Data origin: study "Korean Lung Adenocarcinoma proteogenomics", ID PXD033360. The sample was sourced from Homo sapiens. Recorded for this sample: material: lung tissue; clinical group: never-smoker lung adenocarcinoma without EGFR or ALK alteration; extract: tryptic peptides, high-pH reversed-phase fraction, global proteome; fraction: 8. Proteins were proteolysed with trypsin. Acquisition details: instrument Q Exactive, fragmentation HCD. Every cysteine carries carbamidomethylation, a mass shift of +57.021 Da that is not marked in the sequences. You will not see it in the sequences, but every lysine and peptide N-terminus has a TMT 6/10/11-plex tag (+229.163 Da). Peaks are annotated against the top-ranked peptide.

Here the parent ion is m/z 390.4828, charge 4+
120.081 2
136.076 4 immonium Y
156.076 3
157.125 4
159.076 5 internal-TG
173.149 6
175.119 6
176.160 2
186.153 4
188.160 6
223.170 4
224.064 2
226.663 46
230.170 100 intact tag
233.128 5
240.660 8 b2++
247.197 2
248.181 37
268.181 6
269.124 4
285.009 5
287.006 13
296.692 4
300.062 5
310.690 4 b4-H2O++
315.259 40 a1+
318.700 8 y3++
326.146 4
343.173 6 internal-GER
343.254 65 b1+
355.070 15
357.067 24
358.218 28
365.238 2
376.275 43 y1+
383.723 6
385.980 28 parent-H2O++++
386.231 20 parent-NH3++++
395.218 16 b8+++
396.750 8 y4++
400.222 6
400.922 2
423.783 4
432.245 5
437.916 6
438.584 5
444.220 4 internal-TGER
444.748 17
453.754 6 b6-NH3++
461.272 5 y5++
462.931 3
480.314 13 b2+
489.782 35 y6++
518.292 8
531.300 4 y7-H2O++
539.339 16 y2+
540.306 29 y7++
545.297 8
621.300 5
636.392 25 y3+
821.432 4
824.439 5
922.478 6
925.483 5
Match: IHTGERPYK
Chance of being right: 0.60
Competing matches: LHTGERPYK - 0.35
The I/L forms fit the peaks equally well.